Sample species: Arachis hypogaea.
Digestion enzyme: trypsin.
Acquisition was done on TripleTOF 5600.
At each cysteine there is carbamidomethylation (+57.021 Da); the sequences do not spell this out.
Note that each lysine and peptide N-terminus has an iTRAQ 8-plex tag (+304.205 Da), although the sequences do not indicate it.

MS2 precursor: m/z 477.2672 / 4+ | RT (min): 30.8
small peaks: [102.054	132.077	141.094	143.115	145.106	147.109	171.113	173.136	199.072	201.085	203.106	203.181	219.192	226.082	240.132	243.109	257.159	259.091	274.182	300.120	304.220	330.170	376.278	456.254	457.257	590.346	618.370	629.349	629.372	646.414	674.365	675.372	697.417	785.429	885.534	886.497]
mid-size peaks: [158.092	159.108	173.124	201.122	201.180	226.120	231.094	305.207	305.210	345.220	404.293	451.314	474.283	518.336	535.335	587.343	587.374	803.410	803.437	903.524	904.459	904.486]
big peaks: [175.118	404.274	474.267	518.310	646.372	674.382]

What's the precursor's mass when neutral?
Mass (neutral) 1905.040 Da, computed as (m/z − 1.00728) × 4.

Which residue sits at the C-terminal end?
That is arginine (R).

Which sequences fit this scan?
VNQIGSVTESIEAVR (prob. 0.99)

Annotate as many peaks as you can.
474.267 (y4), 404.274 (b1), 646.372 (b3), 518.310 (b2), 175.118 (y1), 674.382 (y6), 345.220 (y3), 305.210 (cleaved tag), 904.486 (y8), 158.092 (y1-NH3), 587.343 (y5), 201.122 (internal-VT), 903.524 (b6), 803.437 (y7), 231.094 (internal-TE), 376.278 (a1), 201.085 (internal-EA), 886.497 (b6-NH3), 629.349 (b3-NH3), 243.109 (internal-NQ), 171.113 (internal-IG), 456.254 (y4-H2O), 274.182 (y2), 785.429 (y7-H2O), 257.159 (y2-NH3), 102.054 (immonium E)